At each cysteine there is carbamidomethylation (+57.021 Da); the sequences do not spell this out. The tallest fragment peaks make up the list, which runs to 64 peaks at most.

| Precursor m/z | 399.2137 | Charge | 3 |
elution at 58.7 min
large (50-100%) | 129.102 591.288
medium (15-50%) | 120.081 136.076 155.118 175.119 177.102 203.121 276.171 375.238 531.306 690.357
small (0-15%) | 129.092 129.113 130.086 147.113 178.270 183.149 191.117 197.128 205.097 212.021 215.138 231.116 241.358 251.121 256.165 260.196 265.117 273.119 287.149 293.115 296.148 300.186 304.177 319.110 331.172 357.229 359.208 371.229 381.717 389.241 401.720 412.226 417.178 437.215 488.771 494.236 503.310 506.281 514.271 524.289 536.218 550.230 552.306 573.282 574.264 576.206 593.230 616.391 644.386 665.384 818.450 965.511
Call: VMFKVPGFDR (almost certain, 99%)
PTMs: none; Molecular formula: C56H86N14O13S; Theoretical neutral mass: 1194.6219 Da; Mass error: -2.2 ppm; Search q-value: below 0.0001; From protein: Acyl-coenzyme A thioesterase 13 (Acot13, Q9CQR4); Location: 14-23; Precursor neutral mass: 1194.619 Da; Order not shown by the fragments: V1-M2, F8-D9
Explained peaks: y5 at 591.29, immonium F at 120.08, y6 at 690.36, a2 at 203.12, int(GF-CO) at 177.10, int(FK) at 276.17, y1 at 175.12, int(FKV) at 375.24, y4 at 494.24, y7 at 818.45, b4 at 506.28, y5++ at 296.15, y5-NH3 at 574.26, y3 at 437.22, b2 at 231.12, y8 at 965.51, y5-H2O at 573.28, int(PGFD) at 417.18, int(GF) at 205.10, int(VP) at 197.13, immonium R at 129.11, y2-NH3 at 273.12

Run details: The specimen is from Mus musculus. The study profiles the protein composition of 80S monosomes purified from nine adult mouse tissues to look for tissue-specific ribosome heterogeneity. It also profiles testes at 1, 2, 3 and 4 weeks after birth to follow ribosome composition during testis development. Sample details: material: kidney; time: adult; extract: 80S ribosome (monosome) proteins. The proteins were cleaved with trypsin. Instrument = Orbitrap Fusion Lumos; fragmentation = HCD.